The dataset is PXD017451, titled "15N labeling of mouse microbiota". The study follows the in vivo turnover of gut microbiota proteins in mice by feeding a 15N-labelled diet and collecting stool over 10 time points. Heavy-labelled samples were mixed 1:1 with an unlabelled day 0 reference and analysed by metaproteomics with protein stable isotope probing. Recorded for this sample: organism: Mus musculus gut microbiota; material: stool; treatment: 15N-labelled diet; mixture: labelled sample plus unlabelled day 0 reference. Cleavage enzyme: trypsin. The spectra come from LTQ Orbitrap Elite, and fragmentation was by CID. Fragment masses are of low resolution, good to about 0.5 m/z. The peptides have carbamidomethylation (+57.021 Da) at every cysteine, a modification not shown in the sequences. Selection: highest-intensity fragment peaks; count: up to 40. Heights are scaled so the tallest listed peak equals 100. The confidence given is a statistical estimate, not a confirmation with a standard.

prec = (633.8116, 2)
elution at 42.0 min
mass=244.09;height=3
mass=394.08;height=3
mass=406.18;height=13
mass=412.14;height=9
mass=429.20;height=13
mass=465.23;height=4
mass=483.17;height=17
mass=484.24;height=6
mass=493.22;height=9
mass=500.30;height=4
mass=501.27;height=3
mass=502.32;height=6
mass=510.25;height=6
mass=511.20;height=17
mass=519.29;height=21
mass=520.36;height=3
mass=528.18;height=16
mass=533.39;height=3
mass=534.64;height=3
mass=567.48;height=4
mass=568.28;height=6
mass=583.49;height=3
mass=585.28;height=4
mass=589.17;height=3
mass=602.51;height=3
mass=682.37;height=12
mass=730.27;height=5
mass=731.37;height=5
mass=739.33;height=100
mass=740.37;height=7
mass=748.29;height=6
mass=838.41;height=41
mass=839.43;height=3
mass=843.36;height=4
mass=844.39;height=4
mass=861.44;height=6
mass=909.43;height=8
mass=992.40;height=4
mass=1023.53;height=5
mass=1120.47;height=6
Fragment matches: 244.09 is b3+ | 406.18 is y3+ | 412.14 is b5-NH3+ | 429.20 is b5+ | 500.30 is a6+ | 502.32 is y4-NH3+ | 510.25 is b6-H2O+ | 511.20 is b6-NH3+ | 519.29 is y4+ | 520.36 is y4+ M+1 | 528.18 is b6+ | 585.28 is b7+ | 682.37 is y5+ | 730.27 is b8-H2O+ | 739.33 is y6+ | 740.37 is y6+ M+1 | 748.29 is b8+ | 838.41 is y7+ | 839.43 is y7+ M+1 | 843.36 is b9-H2O+ | 844.39 is b9-NH3+ | 861.44 is b9+ | 909.43 is y8+ | 992.40 is b10+ | 1023.53 is y9+ | 1120.47 is b11+
Match: GGENAVGYLMQK (confident)
Modified residues: none; Formula: C54H87N15O18S; Precursor error: +1.0 ppm; Cleavages seen: 9 of 11; Observed mass: 1265.609 Da